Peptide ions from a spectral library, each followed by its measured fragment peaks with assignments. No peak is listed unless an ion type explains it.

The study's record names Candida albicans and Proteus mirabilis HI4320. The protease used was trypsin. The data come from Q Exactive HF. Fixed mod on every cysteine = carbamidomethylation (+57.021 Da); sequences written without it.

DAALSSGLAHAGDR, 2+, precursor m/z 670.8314
#1 143.12 = 1 internal GL-CO
#2 157.13 = 8 internal AL-CO
#3 158.09 = 4 y1-NH3
#4 159.08 = 38 a2
#5 171.11 = 1 internal GL
#6 175.12 = 26 y1
#7 185.13 = 5 internal AL
#8 187.07 = 100 b2
#9 201.12 = 5 internal LS
#10 209.10 = 7 internal AH
#11 214.08 = 2 internal SSG-H2O
#12 230.11 = 2 a3
#13 232.09 = 2 internal SSG
#14 240.10 = 2 b3-H2O
#15 256.17 = 1 internal AAL
#16 258.11 = 77 b3
#17 266.12 = 2 internal HAG
#18 272.16 = 3 internal ALS
#19 290.15 = 1 y2
#20 322.19 = 1 internal LAH
#21 329.18 = 2 internal SGLA
#22 343.20 = 3 a4
#23 345.18 = 3 internal LSSG
#24 347.17 = 8 y3
#25 371.19 = 5 b4
#26 379.21 = 2 internal GLAH
#27 381.15 = 3 internal HAGD
#28 418.20 = 17 y4
#29 440.21 = 2 b5-H2O
#30 442.22 = 3 y9^2+
#31 458.22 = 1 b5
#32 485.74 = 2 y10^2+
#33 538.24 = 4 y5-NH3
#34 555.26 = 19 y5
#35 584.26 = 2 b7-H2O
#36 609.27 = 2 y6-NH3
#37 626.30 = 20 y6
#38 739.38 = 6 y7
#39 779.38 = 1 y8-NH3
#40 796.40 = 22 y8
#41 865.43 = 3 y9-H2O
#42 866.41 = 3 y9-NH3
#43 883.44 = 30 y9
#44 952.46 = 4 y10-H2O
#45 953.46 = 4 y10-H2O isotope
#46 970.47 = 61 y10
#47 1083.55 = 14 y11
#48 1154.58 = 4 y12
Conf.: near certain